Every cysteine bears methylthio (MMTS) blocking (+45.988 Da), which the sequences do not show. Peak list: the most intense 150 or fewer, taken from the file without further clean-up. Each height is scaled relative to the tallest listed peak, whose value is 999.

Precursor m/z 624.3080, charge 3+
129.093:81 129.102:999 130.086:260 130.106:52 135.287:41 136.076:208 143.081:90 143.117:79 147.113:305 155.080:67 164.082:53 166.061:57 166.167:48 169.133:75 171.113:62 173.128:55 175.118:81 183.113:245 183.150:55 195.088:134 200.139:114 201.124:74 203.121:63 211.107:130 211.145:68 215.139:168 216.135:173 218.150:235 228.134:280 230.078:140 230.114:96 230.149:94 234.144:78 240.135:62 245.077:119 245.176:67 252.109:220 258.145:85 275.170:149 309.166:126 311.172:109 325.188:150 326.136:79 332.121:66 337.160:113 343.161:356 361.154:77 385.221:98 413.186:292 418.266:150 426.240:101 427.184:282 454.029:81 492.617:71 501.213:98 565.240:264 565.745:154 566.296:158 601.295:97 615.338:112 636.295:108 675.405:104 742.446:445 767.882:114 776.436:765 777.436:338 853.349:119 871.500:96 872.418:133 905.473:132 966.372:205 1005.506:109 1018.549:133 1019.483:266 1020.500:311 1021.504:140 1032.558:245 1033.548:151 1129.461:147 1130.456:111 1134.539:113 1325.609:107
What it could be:
#1 AAGHYESHFEPVQTVAK: confident
Modified residues: none; Precursor error: +0.6 ppm; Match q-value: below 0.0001; Organism: Diaphorina citri; Neutral mass: 1869.902 Da; Order taken from the database: G3-H4, Y5-H8, P11-V12, T14-V15
Fragment matches: 129.102 (y1-H2O); 742.446 (y7); 147.113 (y1); 427.184 (b8++); 565.240 (b10++); 130.086 (y1-NH3); 218.150 (y2); 136.076 (immonium Y); 565.745 (b10++ isotope); 325.188 (internal-PVQ); 418.266 (y4); 1129.461 (b10); 1018.549 (y9); 309.166 (a4); 853.349 (b8); 767.882 (y13++); 200.139 (y2-H2O); 337.160 (b4); 1130.456 (b10 isotope); 1325.609 (b12); 871.500 (y8); 143.081 (b2); 201.124 (y2-NH3); 130.106 (y1-H2O isotope)

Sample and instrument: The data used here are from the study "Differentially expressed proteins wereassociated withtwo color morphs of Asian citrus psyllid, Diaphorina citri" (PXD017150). The sample was prepared from Diaphorina citri. Protease used: trypsin. Which instrument? Q Exactive.